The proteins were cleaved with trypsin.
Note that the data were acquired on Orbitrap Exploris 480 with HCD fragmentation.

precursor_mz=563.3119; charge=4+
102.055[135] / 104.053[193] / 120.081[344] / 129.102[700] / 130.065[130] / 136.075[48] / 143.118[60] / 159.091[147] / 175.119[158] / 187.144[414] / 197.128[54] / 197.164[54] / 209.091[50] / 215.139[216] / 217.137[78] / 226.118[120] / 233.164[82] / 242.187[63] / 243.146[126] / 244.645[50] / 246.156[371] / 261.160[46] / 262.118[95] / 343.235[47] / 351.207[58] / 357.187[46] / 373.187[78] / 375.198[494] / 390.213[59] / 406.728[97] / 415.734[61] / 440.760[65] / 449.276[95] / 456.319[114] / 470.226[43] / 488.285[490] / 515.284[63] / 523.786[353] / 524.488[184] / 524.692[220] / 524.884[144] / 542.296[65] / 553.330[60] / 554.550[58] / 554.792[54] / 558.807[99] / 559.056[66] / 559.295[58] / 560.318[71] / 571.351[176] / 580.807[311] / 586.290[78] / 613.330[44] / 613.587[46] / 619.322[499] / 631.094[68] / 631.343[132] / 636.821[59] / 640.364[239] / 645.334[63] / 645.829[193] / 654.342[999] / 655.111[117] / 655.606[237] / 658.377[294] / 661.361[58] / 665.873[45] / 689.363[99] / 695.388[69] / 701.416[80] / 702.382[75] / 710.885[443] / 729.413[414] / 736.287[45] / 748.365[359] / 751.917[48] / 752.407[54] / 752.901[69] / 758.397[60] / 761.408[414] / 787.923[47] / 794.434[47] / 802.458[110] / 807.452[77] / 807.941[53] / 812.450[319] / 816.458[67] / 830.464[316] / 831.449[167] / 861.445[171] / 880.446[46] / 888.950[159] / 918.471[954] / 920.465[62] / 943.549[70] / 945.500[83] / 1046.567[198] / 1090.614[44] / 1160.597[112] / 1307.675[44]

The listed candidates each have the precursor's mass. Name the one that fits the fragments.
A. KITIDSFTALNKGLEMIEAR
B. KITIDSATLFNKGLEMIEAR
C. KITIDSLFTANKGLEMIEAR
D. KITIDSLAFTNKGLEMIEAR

KITIDSATLFNKGLEMIEAR, option B. b and y ions matched in the spectrum: 21 for A, 29 for B, 21 for C and 22 for D.

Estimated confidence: almost certain, 99%
Ion assignments:
* 102.055 = imm. E
* 104.053 = imm. M
* 120.081 = imm. F
* 175.119 = y1
* 187.144 = int. IT-CO
* 197.128 = int. IT-H2O
* 215.139 = int. IT
* 233.164 = int. LF-CO
* 242.187 = b2
* 243.146 = int. NK
* 244.645 = y4^2+
* 246.156 = y2
* 261.160 = int. LF
* 262.118 = int. FN
* 343.235 = b3
* 357.187 = y3-H2O
* 375.198 = y3
* 390.213 = int. FNK
* 406.728 = b8-H2O^2+
* 415.734 = b8^2+
* 456.319 = b4
* 488.285 = y4
* 523.786 = y9^2+
* 553.330 = b5-H2O
* 558.807 = parent-H2O^4+
* 559.056 = parent-NH3^4+
* 571.351 = b5
* 580.807 = y10^2+
* 619.322 = y5
* 640.364 = b6-H2O
* 645.334 = y11-H2O^2+
* 645.829 = y11-NH3^2+
* 654.342 = y11^2+
* 658.377 = b6
* 695.388 = b13^2+
* 701.416 = a7
* 710.885 = y12^2+
* 729.413 = b7
* 748.365 = y6
* 752.407 = y13-H2O^2+
* 752.901 = y13-NH3^2+
* 761.408 = y13^2+
* 787.923 = y14-H2O^2+
* 807.452 = b15-H2O^2+
* 807.941 = b15-NH3^2+
* 812.450 = b8-H2O
* 816.458 = b15^2+
* 830.464 = b8
* 861.445 = y7
* 888.950 = y16-H2O^2+
* 918.471 = y8
* 943.549 = b9
* 945.500 = y17-H2O^2+
* 1046.567 = y9
* 1090.614 = b10
* 1160.597 = y10
* 1307.675 = y11